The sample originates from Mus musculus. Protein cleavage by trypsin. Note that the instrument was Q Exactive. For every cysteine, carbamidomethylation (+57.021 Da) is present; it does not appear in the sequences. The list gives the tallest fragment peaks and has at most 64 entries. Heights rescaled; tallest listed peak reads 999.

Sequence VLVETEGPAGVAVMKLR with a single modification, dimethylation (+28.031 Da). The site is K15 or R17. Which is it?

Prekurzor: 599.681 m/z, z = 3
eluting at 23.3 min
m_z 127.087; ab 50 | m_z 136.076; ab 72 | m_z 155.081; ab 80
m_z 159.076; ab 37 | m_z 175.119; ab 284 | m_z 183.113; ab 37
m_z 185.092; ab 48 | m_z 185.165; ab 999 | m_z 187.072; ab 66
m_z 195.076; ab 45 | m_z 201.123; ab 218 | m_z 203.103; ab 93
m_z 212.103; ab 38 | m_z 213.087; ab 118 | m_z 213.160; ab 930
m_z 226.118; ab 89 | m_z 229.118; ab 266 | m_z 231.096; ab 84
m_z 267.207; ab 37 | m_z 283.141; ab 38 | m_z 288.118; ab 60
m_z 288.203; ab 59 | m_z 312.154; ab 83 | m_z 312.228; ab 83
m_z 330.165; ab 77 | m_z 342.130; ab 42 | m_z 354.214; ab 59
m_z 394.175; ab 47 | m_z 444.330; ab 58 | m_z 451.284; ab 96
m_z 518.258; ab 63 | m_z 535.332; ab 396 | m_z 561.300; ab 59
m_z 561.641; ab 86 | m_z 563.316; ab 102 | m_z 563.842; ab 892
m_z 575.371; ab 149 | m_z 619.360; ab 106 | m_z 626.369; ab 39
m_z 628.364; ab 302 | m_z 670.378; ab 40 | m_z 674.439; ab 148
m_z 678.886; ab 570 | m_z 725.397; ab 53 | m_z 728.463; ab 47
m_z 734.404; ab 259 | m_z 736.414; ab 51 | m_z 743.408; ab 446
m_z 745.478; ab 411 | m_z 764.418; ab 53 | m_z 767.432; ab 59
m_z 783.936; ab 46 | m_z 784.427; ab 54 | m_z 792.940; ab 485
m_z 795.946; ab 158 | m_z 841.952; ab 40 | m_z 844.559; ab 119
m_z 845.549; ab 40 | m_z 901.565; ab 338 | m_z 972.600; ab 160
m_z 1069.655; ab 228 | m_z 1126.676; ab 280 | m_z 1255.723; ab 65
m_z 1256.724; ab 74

Looking at y1 at 175.119 and y2 at 288.203, the match is with K15, not with R17. The modified residue is K15: VLVETEGPAGVAVMK[Dimethyl]LR.

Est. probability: 90%
Peaks accounted for: 127.087 int(GP-28); 155.081 int(GP); 159.076 int(EG-28); 175.119 y1; 185.165 a2; 187.072 int(EG); 201.123 int(VE-28); 203.103 int(ET-28); 213.087 int(ET-18); 213.160 b2; 226.118 int(GPA); 229.118 int(VE); 231.096 int(ET); 283.141 int(GPAG); 288.118 int(TEG); 288.203 y2; 312.154 int(VET-18); 312.228 b3; 330.165 int(VET); 444.330 y3; 451.284 y8^2; 535.332 y10^2; 563.842 y11^2; 575.371 y4; 619.360 y12-18^2; 628.364 y12^2; 670.378 y13-17^2; 674.439 y5; 678.886 y13^2; 734.404 y14-18^2; 743.408 y14^2; 745.478 y6; 783.936 y15-18^2; 784.427 y15-17^2; 792.940 y15^2; 901.565 y8; 972.600 y9; 1069.655 y10; 1126.676 y11; 1255.723 y12; 1256.724 y12 13C